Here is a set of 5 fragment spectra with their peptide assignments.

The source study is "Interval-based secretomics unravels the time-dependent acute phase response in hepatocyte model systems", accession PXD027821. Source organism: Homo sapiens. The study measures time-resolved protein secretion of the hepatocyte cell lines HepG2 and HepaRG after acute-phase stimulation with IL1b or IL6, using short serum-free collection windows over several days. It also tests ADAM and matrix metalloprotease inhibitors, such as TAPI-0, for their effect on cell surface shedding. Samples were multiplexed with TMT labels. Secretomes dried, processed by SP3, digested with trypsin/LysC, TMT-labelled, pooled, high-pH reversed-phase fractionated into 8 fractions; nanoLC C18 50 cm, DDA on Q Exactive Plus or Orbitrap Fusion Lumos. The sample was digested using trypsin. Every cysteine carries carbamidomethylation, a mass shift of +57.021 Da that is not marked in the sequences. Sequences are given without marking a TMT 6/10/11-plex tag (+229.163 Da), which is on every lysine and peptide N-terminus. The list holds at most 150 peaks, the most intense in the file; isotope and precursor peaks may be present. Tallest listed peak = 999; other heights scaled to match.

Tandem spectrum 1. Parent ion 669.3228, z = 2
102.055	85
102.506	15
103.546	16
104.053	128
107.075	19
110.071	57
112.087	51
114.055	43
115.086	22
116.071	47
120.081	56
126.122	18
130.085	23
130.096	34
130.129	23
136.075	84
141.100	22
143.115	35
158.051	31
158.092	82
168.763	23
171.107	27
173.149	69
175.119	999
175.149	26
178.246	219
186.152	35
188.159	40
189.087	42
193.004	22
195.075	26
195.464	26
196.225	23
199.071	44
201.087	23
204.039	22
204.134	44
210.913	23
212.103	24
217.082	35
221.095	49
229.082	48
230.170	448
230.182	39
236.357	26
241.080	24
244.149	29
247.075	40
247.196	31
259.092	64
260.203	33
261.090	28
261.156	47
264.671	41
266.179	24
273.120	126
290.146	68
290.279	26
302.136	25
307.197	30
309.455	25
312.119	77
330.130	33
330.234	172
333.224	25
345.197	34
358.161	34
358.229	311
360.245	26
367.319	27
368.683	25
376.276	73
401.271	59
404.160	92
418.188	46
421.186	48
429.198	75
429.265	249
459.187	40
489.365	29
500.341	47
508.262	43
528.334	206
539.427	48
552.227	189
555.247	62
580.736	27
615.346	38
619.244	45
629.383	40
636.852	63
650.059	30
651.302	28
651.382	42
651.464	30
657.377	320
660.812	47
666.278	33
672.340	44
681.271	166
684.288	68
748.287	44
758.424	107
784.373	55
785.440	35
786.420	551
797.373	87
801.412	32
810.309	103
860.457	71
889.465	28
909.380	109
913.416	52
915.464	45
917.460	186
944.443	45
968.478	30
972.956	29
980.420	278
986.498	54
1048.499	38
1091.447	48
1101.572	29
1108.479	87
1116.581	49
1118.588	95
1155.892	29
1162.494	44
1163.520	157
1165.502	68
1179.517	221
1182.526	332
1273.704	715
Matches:
* QAVEEMMDR: high
Fragment ions: y_1 (175.119), y_2 (290.146), y_3 (421.186), y_4 (552.227), y_5 (681.271), y_6 (810.309), y_7 (909.380), y_8 (980.420), b_1 (358.229), b_2 (429.265), b_3 (528.334), b_4 (657.377), b_5 (786.420), b_6 (917.460), b_7 (1048.499), b_8 (1163.520), y_1-NH3 (158.092), y_2-NH3 (273.120), y_3-NH3 (404.160), a_1 (330.234), a_2 (401.271), a_3 (500.341), a_4 (629.383), a_5 (758.424), a_6 (889.465), p-NH3(2+) (660.812), internal EE-H2O (241.080), internal MD (247.075), internal EE (259.092), internal EM (261.090), internal VEE (358.161), internal AVEE (429.198), immonium E (102.055), immonium M (104.053), immonium R-NH3 (112.087), cleaved tag (230.170), reporter ion (126.122), reporter ion (130.129)

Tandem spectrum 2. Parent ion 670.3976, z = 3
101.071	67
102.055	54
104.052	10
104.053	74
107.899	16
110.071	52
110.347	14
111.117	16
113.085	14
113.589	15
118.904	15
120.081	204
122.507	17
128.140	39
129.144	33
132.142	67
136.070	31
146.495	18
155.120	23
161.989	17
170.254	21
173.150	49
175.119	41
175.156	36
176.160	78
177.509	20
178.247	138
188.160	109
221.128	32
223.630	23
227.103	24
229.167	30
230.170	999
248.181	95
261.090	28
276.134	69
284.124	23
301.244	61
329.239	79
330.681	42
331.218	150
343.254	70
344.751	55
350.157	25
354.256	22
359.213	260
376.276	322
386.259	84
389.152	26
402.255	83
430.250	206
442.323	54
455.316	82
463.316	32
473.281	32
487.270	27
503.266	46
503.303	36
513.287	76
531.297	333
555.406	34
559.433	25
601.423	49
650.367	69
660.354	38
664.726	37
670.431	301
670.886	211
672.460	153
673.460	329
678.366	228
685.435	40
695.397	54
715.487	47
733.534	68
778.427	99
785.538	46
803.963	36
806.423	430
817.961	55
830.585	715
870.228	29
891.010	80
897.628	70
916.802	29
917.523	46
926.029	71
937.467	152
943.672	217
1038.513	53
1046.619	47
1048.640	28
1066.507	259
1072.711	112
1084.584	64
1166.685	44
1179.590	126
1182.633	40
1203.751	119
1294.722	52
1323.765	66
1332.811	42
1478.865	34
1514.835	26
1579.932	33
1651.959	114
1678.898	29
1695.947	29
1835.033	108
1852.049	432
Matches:
* EATFQMELPKK: high
Fragment ions: y_1 (376.276), y_2 (733.534), y_3 (830.585), y_4 (943.672), y_5 (1072.711), y_6 (1203.751), y_9 (1579.932), b_1 (359.213), b_2 (430.250), b_3 (531.297), b_4 (678.366), b_5 (806.423), b_6 (937.467), b_7 (1066.507), b_8 (1179.590), b_3-H2O (513.287), b_4-H2O (660.354), a_1 (331.218), a_2 (402.255), a_3 (503.303), a_4 (650.367), a_5 (778.427), a_7 (1038.513), internal ME (261.090), internal FQ (276.134), internal QME (389.152), internal PK (455.316), immonium Q (101.071), immonium E (102.055), immonium M (104.053), immonium F (120.081), cleaved tag (230.170), reporter ion (128.140), reporter ion (129.144)

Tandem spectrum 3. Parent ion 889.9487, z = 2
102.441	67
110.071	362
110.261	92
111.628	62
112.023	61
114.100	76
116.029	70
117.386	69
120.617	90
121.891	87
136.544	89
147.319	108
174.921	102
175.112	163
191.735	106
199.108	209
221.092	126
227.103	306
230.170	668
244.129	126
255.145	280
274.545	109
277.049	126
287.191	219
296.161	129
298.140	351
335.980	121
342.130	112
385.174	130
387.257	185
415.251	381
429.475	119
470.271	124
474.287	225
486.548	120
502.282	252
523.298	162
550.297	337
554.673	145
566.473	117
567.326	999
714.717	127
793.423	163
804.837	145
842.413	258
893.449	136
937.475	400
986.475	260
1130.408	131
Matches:
* GQSPAGDGSPEPPTPR: fairly high
Fragment ions: y_4 (470.271), y_5 (567.326), y_7 (793.423), y_9 (937.475), b_1 (287.191), b_2 (415.251), b_3 (502.282), b_7 (842.413), b_9 (986.475), y_2-NH3 (255.145), y_5-NH3 (550.297), a_2 (387.257), a_3 (474.287), internal PT (199.108), internal PE (227.103), internal PPT (296.161), cleaved tag (230.170)

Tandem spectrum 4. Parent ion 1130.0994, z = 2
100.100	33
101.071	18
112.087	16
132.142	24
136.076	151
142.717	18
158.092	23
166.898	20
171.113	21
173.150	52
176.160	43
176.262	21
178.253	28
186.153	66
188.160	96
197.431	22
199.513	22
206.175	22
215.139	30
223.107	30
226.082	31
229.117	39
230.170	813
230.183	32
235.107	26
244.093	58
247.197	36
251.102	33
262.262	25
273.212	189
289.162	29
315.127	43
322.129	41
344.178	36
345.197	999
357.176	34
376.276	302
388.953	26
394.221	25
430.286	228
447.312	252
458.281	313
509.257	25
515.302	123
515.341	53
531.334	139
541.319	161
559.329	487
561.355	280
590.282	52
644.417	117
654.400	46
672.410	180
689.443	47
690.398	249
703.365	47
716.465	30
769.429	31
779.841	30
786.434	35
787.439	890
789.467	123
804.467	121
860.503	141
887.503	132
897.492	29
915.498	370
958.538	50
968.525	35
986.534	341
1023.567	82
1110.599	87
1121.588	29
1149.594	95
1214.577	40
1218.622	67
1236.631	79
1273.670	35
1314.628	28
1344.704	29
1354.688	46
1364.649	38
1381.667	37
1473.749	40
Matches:
* DLTLDQAYSYAVENAK: high
Fragment ions: y_1 (376.276), y_2 (447.312), y_3 (561.355), y_4 (690.398), y_5 (789.467), y_6 (860.503), y_7 (1023.567), y_8 (1110.599), y_9 (1273.670), y_10 (1344.704), b_1 (345.197), b_2 (458.281), b_3 (559.329), b_4 (672.410), b_5 (787.439), b_6 (915.498), b_7 (986.534), b_8 (1149.594), b_9 (1236.631), b_3-H2O (541.319), b_4-H2O (654.400), b_5-H2O (769.429), b_6-H2O (897.492), b_7-H2O (968.525), b_9-H2O (1218.622), a_2 (430.286), a_3 (531.334), a_4 (644.417), a_6 (887.503), a_7 (958.538), p-NH3(2+) (1121.588), internal AV (171.113), internal LT (215.139), internal YS-CO (223.107), internal LD (229.117), internal AY (235.107), internal DQ (244.093), internal YS (251.102), internal LDQ (357.176), immonium Q (101.071), immonium Y (136.076), cleaved tag (230.170)

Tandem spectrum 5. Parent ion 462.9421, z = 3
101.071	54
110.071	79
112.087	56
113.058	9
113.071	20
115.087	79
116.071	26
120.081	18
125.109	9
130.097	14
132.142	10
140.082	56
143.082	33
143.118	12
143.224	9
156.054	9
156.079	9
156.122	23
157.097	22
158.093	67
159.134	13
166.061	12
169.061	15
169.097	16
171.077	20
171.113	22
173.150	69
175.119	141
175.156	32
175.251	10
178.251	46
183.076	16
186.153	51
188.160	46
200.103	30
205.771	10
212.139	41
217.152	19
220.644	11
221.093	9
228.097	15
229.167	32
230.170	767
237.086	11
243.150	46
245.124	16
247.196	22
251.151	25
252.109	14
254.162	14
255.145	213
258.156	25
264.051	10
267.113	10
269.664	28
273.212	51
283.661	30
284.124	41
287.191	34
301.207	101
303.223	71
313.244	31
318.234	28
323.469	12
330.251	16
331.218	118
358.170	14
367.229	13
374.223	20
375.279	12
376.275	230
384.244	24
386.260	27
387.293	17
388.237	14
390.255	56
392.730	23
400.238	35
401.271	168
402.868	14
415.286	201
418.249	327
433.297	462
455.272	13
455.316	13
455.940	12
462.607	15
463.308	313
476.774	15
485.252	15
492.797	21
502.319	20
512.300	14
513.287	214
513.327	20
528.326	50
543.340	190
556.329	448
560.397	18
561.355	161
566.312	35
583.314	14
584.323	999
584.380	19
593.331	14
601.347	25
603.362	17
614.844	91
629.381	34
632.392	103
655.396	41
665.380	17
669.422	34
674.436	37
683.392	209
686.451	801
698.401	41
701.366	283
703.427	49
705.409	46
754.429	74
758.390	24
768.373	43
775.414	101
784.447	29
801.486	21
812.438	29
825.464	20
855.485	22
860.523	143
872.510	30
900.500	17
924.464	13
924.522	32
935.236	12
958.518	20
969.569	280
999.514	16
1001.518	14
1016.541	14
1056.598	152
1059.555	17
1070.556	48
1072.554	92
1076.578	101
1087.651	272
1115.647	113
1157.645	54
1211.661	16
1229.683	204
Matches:
* TSPADGKPR: high
Fragment ions: y_1 (175.119), y_4 (686.451), y_5 (801.486), y_6 (872.510), y_7 (969.569), y_8 (1056.598), b_1 (331.218), b_2 (418.249), b_5 (701.366), b_6 (758.390), b_7 (1115.647), y_1-NH3 (158.093), y_2-H2O (254.162), y_2-NH3 (255.145), y_4-NH3 (669.422), y_5-NH3 (784.447), y_5-NH3(2+) (392.730), y_6-NH3 (855.485), y_7-NH3(2+) (476.774), b_2-H2O (400.238), a_1 (303.223), a_2 (390.255), a_7 (1087.651), internal PAD (284.124), internal ADGK (601.347), internal PADGK (698.401), immonium R-NH3 (112.087), cleaved tag (230.170)